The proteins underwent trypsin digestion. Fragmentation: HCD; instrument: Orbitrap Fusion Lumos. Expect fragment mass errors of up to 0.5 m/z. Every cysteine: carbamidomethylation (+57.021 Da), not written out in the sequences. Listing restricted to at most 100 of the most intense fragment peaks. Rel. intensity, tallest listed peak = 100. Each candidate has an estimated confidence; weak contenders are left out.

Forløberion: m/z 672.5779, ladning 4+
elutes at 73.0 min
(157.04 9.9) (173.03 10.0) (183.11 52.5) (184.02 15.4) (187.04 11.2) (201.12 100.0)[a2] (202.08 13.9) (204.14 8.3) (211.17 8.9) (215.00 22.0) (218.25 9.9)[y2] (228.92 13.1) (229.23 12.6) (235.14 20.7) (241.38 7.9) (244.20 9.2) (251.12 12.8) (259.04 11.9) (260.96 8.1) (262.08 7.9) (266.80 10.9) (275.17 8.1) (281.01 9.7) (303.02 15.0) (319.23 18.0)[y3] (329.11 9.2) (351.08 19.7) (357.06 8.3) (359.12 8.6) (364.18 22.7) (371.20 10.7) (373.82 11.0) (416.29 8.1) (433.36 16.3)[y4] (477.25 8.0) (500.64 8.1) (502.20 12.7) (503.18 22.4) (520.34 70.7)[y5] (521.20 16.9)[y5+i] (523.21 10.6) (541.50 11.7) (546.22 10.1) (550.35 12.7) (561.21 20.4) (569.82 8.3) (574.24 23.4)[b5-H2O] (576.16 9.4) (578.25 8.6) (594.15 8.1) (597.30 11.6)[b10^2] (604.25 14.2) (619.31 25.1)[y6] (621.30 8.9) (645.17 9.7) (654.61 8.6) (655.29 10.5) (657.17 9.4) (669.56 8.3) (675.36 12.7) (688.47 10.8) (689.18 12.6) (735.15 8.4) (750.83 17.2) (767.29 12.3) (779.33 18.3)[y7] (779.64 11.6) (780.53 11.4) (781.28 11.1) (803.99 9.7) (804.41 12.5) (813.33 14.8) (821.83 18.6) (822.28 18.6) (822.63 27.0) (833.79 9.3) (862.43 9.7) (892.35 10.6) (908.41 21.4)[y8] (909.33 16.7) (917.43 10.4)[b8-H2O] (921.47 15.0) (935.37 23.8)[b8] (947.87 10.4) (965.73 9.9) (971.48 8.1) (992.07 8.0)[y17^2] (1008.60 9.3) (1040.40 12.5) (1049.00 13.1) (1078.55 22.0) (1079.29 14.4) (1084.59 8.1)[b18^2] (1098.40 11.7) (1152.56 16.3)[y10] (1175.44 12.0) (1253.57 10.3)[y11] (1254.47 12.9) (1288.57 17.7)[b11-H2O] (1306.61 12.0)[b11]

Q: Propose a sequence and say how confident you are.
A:
* EVPEHITEEELKTLMECVSNTAK: confident